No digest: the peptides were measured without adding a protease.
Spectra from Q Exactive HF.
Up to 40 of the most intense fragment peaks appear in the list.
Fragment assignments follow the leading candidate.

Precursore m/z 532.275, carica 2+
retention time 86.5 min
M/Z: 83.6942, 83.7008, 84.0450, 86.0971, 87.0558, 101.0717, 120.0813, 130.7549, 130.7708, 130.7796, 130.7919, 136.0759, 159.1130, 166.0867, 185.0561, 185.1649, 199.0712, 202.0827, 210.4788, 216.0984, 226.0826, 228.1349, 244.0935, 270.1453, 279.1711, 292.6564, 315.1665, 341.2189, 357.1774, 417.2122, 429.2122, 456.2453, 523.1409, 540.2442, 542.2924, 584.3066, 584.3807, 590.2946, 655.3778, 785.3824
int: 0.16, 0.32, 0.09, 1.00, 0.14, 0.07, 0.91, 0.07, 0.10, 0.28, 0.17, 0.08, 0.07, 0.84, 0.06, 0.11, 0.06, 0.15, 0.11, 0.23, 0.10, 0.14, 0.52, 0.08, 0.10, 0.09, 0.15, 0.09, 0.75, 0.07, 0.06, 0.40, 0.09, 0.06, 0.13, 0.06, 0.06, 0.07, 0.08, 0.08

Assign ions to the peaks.
84.0450	immonium E-H2O
86.0971	immonium L/I
87.0558	a1
101.0717	immonium Q
120.0813	immonium F
166.0867	y1
202.0827	SN internal
216.0984	a2
226.0826	b2-H2O
228.1349	VQ internal
244.0935	b2
279.1711	y2
315.1665	VQS internal
341.2189	IVQ internal
357.1774	b3
429.2122	VQSN internal
456.2453	b4
584.3066	b5
590.2946	y5-H2O
785.3824	b7

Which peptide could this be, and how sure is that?
NEIVQSNLF
Conf.: 0.99

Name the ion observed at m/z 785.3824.
The ion observed at m/z 785.3824 is b7. It represents the first 7 residues (NEIVQSN), charge 1+.

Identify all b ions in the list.
b2, b3, b4, b5 and b7.

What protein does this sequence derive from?
Dedicator of cytokinesis protein 2 (DOCK2, Q92608), residues 840 to 848.